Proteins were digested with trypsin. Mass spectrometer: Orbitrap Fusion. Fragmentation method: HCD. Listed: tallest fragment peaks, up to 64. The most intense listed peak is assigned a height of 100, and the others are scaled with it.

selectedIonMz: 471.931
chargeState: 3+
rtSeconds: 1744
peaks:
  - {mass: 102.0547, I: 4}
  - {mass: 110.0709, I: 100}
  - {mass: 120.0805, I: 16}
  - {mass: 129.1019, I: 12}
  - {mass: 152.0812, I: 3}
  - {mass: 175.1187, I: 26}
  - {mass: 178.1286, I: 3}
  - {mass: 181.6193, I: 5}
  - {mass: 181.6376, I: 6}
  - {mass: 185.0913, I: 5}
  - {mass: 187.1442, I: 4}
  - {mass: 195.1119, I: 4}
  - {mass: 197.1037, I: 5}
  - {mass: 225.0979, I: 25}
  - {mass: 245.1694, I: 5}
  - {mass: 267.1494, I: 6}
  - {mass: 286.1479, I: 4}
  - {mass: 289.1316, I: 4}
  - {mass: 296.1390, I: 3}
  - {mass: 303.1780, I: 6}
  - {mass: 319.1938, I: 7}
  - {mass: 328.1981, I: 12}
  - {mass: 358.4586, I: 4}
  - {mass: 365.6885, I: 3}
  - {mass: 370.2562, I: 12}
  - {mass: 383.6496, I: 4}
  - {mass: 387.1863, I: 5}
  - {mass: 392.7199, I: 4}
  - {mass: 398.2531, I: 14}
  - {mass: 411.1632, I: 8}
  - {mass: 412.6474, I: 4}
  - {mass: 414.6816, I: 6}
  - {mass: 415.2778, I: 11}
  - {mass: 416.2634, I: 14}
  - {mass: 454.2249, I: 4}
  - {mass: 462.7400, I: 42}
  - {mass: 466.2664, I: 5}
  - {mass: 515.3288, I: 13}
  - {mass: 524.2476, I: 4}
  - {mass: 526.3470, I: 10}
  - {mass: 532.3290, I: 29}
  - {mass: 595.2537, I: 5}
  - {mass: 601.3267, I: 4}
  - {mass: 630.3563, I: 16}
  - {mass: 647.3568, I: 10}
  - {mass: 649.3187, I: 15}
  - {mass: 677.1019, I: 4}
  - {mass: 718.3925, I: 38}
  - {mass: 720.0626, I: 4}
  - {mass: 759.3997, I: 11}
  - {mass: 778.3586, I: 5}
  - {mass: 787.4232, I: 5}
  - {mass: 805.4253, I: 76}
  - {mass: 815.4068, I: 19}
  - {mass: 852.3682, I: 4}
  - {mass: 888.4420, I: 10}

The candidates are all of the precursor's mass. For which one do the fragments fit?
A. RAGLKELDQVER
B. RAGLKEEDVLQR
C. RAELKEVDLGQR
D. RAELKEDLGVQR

B, i.e. RAGLKEEDVLQR.

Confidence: almost certain
Fragment annotation: 175.12: y1 +R; 303.18: y2 +Q; 416.26: y3 +L; 515.33: y4 +V; 630.36: y5 +D; 759.40: y6 +E; 888.44: y7 +E; 398.25: b4; 526.35: b5 +K; 328.20: b6^2 +E; 392.72: b7^2 +E; 286.15: y2-NH3; 319.19: b6-H2O^2; 370.26: a4; 387.19: int(KEE); 102.05: immonium E
Apparently also in the isolation window: HSADLLMR (2+), giving 225.10: b2; 411.16: b4; 524.25: b5; 532.33: y4; 647.36: y5; 718.39: y6; 805.43: y7